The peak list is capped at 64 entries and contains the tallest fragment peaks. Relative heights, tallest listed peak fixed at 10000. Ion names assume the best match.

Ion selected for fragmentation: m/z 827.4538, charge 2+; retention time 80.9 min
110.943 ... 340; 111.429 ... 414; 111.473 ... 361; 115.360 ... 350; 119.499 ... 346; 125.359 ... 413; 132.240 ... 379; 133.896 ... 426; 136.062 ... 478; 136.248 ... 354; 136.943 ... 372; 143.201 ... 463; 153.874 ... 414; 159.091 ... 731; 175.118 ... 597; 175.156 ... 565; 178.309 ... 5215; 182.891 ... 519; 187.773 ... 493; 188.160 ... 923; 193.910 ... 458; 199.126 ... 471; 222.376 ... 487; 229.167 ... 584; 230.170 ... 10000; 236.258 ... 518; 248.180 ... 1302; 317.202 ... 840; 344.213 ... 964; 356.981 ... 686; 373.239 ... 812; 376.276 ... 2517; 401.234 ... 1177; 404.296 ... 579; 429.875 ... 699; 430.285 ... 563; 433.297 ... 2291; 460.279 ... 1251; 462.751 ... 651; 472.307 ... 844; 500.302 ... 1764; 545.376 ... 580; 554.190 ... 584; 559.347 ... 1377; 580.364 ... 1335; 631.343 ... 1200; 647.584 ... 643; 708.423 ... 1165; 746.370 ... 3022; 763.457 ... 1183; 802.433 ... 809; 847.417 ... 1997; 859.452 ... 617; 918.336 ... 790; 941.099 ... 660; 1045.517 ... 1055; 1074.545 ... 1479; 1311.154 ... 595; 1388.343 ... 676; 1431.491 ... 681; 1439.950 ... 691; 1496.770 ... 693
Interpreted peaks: y1 376.28; y2 433.30; y3 580.36; y4 708.42; b1 344.21; b2 401.23; b3 500.30; b4 631.34; b5 746.37; b6 847.42; b8 1074.55; a2 373.24; a3 472.31; cleaved tag 230.17
Best hit: [TMT6plex]-NGVMDTVQFGK[TMT6plex]
Match confidence: 0.99
Monoisotopic mass: 1652.8962 Da
Precursor error: -1.9 ppm
Share of listed intensity explained: 47%
Bond coverage: 10 of 10
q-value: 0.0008
Observed mass: 1652.893 Da
Residues whose order the peaks leave open: none

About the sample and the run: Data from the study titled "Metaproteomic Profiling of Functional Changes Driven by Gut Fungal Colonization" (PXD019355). The sample was sourced from Mus musculus. Enzyme: trypsin. The measurements used Orbitrap Fusion Lumos as the mass spectrometer and HCD for fragmentation.